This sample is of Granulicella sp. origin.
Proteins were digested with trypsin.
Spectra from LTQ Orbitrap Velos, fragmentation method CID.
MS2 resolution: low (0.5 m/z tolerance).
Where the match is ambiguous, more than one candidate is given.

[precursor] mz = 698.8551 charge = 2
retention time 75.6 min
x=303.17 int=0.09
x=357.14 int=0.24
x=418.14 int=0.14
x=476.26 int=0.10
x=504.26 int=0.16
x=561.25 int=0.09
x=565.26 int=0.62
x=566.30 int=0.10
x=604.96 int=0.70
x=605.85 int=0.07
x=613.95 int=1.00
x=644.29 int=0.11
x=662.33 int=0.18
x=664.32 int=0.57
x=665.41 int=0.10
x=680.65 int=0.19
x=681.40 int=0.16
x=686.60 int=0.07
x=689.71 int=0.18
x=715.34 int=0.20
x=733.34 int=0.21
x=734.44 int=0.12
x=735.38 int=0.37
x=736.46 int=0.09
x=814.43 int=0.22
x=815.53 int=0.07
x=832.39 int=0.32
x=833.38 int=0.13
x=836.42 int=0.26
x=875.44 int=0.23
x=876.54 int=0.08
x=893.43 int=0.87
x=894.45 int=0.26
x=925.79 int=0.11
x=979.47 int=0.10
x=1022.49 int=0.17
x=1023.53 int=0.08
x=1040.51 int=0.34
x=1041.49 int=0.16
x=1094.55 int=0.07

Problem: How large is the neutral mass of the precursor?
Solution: A neutral mass of 1395.696 Da follows from (m/z − 1.00728) × 2.

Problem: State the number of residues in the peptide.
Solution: 13 residues long.

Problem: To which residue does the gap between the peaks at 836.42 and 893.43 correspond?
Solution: Peak-to-peak difference 57.01; matches glycine (G), residue mass 57.02.

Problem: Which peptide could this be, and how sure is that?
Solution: GIWFGTAVFDGAR [near certain]

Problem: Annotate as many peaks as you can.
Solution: y11 2+ (613.95); y9 (893.43); y11-H2O 2+ (604.96); y5 (565.26); y6 (664.32); y7 (735.38); y10 (1040.51); b8 (832.39); y8 (836.42); y9 isotope (894.45); b3 (357.14); y9-H2O (875.44); b8-H2O (814.43); b7 (733.34); b7-H2O (715.34); precursor-H2O 2+ (689.71); b6 (662.33); y10-H2O (1022.49); y10 isotope (1041.49); b4 (504.26); y4 (418.14); b8 isotope (833.38); b7 isotope (734.44); b6-H2O (644.29); a4 (476.26); b9 (979.47); y6 isotope (665.41); y5 isotope (566.30); y3 (303.17); b5 (561.25); y7 isotope (736.46); y10-H2O isotope (1023.53); y9-H2O isotope (876.54); b10 (1094.55); b8-H2O isotope (815.53)

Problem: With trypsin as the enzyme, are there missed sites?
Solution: Zero missed sites.

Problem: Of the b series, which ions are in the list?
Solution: b3, b4, b5, b6, b7, b8, b9 and b10.

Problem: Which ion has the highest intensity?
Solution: It is y11 2+ at m/z 613.95: the last 11 residues (WFGTAVFDGAR), charge 2+.

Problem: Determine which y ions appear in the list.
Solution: y3, y4, y5, y6, y7, y8, y9, y10 and y11.